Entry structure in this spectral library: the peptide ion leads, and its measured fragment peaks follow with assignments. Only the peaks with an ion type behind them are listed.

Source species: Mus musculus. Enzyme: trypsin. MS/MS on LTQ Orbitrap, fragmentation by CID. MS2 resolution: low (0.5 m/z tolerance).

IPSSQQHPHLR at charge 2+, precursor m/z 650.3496
288.2 (4) (y_2)
425.4 (6) (y_3)
502.0 (25) (y_8++)
513.4 (5) (b_5)
522.4 (87) (y_4)
523.3 (27) (y_4 13C)
536.6 (18) (y_9-H2O++)
545.4 (37) (y_9++)
594.1 (100) (y_10++)
641.3 (57) (precursor-H2O++)
659.5 (17) (y_5)
660.5 (7) (y_5 13C)
750.4 (7) (a_7)
778.5 (49) (b_7)
779.5 (21) (b_7 13C)
787.5 (10) (y_6)
915.6 (6) (y_7)
1012.6 (5) (b_9)
1089.6 (10) (y_9)
1090.5 (7) (y_9 13C)
1125.6 (10) (b_10)
1126.8 (7) (b_10 13C)
Confidence in the match: near certain